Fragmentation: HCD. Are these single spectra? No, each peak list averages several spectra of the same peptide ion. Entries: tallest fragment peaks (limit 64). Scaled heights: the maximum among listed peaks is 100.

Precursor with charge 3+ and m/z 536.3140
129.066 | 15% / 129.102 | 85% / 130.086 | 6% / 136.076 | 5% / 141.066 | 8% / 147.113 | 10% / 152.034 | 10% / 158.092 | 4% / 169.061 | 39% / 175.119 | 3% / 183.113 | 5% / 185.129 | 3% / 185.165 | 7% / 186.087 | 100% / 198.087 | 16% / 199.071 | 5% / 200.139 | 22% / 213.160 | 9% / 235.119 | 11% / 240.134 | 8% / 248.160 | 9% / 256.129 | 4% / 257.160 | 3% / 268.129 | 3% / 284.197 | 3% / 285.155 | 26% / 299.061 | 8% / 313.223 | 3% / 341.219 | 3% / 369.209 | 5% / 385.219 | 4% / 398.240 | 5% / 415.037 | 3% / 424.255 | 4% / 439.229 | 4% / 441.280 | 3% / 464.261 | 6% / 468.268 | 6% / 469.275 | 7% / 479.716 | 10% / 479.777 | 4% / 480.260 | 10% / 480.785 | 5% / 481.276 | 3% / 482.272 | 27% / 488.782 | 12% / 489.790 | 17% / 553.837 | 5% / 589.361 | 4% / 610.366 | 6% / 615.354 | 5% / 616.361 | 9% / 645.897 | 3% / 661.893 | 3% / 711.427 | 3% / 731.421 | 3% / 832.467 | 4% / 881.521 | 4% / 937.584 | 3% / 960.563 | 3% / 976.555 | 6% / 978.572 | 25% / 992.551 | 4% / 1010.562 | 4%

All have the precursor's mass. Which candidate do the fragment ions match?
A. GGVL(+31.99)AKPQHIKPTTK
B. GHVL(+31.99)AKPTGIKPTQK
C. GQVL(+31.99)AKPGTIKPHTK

C = GQVL(+31.99)AKPGTIKPHTK.

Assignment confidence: 99%
Peak annotations: 147.113 (y1 +K); 248.160 (y2 +T); 385.219 (y3 +H); 482.272 (y4 +P); 610.366 (y5 +K); 881.521 (y8 +GTI); 978.572 (y9 +P); 489.790 (y9++); 553.837 (y10++ +K); 589.361 (y11++ +A); 661.893 (y12++ +L(+31.99)); 711.427 (y13++ +V); 186.087 (b2 +GQ); 285.155 (b3 +V); 129.102 (y1-H2O); 130.086 (y1-NH3); 464.261 (y4-H2O); 960.563 (y9-H2O); 480.785 (y9-H2O++); 481.276 (y9-NH3++); 169.061 (b2-NH3); 268.129 (b3-NH3); 158.092 (a2); 257.160 (a3); 200.139 (int. AK); 235.119 (int. PH); 256.129 (int. PGT); 369.209 (int. PGTI)